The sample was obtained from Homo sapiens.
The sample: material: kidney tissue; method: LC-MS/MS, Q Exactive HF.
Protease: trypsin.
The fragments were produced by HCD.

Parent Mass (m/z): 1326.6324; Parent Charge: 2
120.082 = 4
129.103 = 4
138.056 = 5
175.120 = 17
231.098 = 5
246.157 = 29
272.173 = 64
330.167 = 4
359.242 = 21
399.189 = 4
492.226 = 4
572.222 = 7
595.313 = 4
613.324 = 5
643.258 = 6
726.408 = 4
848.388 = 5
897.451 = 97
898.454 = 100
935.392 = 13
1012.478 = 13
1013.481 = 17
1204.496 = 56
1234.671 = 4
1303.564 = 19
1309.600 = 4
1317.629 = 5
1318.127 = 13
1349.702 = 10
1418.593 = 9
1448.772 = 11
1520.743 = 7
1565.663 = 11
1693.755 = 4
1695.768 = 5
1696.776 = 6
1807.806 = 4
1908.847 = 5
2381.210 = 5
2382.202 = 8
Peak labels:
- 175.120: y1 +R
- 246.157: y2 +A
- 492.226: y4 +MD
- 935.392: y8
- 1204.496: y11 +PGD
- 1303.564: y12 +V
- 1418.593: y13 +D
- 1565.663: y14 +F
- 1693.755: y15 +K
- 1807.806: y16 +N
- 1908.847: y17 +T
- 231.098: b2 +TE
- 330.167: b3 +V
- 1234.671: b11
- 1349.702: b12 +D
- 1448.772: b13 +V
- 399.189: b4-H2O
- 613.324: b6-H2O
- 726.408: b7-H2O
- 1317.629: p-H2O++
- 1318.127: p-NH3++
- 120.082: imm(F)
Top candidate: TEVSLTLTNKFDVPGDENAEMDAR, 99%
Calculated monoisotopic mass: 2651.2385 Da; Bonds covered: 13 of 23; Organism: Homo sapiens; Order not fixed by the main ion series: T1-E2, S4-L7, P14-D16, E17-E20, M21-D22